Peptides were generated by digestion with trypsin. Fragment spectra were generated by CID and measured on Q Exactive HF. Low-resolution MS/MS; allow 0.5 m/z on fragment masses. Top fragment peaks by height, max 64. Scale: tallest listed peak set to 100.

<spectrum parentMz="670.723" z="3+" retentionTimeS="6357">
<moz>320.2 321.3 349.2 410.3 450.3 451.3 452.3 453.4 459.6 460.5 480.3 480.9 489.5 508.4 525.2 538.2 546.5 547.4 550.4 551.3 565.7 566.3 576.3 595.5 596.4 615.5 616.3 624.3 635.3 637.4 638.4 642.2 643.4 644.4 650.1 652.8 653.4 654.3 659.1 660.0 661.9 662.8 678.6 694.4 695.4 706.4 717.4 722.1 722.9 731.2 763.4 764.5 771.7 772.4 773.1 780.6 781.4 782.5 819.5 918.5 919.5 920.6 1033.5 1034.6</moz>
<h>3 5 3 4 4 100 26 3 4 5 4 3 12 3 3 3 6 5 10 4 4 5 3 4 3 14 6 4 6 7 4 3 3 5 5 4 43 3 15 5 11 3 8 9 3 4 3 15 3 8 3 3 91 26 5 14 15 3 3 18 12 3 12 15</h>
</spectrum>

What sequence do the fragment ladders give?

Neutral mass 2009.147 Da (precursor m/z 670.723, 3+).

y ions in order from the C-terminus, measured from water plus a proton (19.018):
y1 451.3: +432.3 = K(+304.21)
y2 550.4: +99.1 = V
y3 637.4: +87.0 = S
y4 694.4: +57.0 = G
y5 781.4: +87.0 = S
Beyond the last y ion, up to the whole peptide (MH+): 1228.8 = a stretch that the mass alone does not identify

Starting from a proton (1.007), the b series reads from the N-terminus:
b ion 706.4: +705.4 = a stretch that the mass alone does not identify
b ion 819.5: +113.1 = L/I
b ion 918.5: +99.0 = V
b ion 1033.5: +115.0 = D

Between the cleavages of b 1033.5 and y 781.4, by the precursor mass: 196.3 = tentatively P + V, order unknown

Together the steps give (705.4 Da)LVD(196.3 Da)SGSVK[TMTpro], with each open stretch written as its mass. L = Leu or Ile.

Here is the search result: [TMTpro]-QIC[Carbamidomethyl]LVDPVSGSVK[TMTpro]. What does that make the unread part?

[TMTpro]-QIC[Carbamidomethyl] weighs 705.380, for the gap of 705.4.
PV weighs 196.121, for the gap of 196.3.
The whole peptide comes to 2009.148 Da, against 2009.147 measured.

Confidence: 99%
Ions assigned:
451.3,y1
771.7,b12-H2O++
452.3,y1 isotope
918.5,b5
722.1,b11-H2O++
659.1,b9++
781.4,y5
780.6,b12++ or y12-H2O++
615.5,b8++
1033.5,b6
489.5,y7++
919.5,b5 isotope
550.4,y2
694.4,y4
731.2,b11++
637.4,y3
638.4,y3 isotope
706.4,b3
551.3,y2 isotope
782.5,y5 isotope
763.4,y5-H2O
819.5,b4
695.4,y4 isotope